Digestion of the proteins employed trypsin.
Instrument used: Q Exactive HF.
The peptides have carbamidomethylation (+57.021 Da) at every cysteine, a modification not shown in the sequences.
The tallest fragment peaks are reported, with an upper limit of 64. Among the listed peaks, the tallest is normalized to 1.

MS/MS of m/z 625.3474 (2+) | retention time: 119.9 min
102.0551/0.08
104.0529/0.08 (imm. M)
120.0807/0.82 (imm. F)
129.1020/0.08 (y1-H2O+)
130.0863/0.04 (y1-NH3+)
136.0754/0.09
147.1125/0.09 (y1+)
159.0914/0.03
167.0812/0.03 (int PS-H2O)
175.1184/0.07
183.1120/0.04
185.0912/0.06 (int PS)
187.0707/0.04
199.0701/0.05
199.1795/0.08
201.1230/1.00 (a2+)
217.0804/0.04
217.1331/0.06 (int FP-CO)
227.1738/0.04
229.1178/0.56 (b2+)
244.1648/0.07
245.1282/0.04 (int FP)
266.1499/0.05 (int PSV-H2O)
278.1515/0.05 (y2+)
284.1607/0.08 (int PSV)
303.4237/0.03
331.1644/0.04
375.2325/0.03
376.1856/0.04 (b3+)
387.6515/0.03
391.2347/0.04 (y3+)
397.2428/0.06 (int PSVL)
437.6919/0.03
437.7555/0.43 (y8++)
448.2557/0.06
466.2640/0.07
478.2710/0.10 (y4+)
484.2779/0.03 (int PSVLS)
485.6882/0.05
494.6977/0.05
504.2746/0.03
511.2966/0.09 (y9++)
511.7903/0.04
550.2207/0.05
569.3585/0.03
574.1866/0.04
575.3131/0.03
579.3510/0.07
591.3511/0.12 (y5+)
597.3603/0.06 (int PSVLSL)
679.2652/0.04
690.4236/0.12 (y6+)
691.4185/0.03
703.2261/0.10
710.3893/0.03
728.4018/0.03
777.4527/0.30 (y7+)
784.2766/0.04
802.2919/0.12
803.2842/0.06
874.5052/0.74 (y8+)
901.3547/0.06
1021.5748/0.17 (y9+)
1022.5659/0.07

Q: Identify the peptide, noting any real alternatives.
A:
- DIFPSVLSLMK, 99%

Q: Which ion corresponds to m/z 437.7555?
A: The peak at m/z 437.7555 is the ion y8++, which here means the last 8 residues (PSVLSLMK), charge 2+.

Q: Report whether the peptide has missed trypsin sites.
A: No site was missed.